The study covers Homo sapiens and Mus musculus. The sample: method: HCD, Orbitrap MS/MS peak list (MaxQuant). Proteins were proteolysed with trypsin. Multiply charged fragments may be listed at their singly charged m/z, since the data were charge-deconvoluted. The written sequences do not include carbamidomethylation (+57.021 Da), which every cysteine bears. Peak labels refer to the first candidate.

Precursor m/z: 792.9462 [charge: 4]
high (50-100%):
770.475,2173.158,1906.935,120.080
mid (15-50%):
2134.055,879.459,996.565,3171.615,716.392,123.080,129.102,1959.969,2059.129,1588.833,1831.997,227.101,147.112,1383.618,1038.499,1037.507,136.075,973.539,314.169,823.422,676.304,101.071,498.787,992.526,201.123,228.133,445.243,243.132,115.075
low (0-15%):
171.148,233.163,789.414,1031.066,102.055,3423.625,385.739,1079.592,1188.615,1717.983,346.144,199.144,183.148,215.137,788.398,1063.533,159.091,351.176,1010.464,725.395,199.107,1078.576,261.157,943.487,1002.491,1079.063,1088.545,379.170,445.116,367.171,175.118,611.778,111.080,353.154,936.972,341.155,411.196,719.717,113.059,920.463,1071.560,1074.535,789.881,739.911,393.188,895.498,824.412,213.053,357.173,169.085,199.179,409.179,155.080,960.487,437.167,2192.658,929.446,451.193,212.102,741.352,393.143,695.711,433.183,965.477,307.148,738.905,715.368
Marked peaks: 101.07 = Imm-Q | 102.06 = Imm-E | 129.10 = a1+ | 147.11 = y1+ | 201.12 = y2-NH3+ | 228.13 = b2+ | 385.74 = y7++ | 498.79 = y9++ | 770.48 = y7+ | 996.57 = y9+ | 1078.58 = b19-NH3++ | 1832.00 = b16+ | 2059.13 = b18+ | 2173.16 = b19+
Best candidate: [Carbamyl]-IAIQHLDKISDKVLVDINNPEPLIQTAK [0.35]
Precursor neutral mass: 3167.756 Da